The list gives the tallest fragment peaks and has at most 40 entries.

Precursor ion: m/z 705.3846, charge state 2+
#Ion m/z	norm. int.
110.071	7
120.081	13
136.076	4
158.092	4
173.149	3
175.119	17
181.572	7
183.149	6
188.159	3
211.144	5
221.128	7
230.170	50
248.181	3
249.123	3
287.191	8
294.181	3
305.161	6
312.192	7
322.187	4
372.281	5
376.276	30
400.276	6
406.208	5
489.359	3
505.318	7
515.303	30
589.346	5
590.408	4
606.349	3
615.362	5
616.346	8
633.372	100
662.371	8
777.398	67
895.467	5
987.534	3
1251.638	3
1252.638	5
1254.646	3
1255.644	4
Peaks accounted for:
175.119 → y1
322.187 → y2
633.372 → y5
895.467 → y7
287.191 → b1
400.276 → b2
515.303 → b3
662.371 → b4
777.398 → b5
987.534 → b7
158.092 → y1-NH3
305.161 → y2-NH3
406.208 → y3-NH3
615.362 → y5-H2O
616.346 → y5-NH3
372.281 → a2
183.149 → internal PL-CO
211.144 → internal PL
221.128 → internal TF-CO
249.123 → internal TF
294.181 → internal PLT-H2O
312.192 → internal PLT
120.081 → imm. F
230.170 → tag ion
Proposed peptide: [TMT6plex]-GLDFDPLTFR
Certainty: confident, 99%
Could also be: none found
Modifications: a TMT 6/10/11-plex tag on the N-terminus | Calculated mass: 1408.7554 Da | Error: -0.5 ppm | Order taken from the database: P6-L7

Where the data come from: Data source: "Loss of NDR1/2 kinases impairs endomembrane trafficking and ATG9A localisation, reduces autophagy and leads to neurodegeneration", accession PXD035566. Taxonomy: Mus musculus. The proteins were cleaved with trypsin. The peptide ions were fragmented by HCD; the mass spectrometer was Orbitrap Eclipse.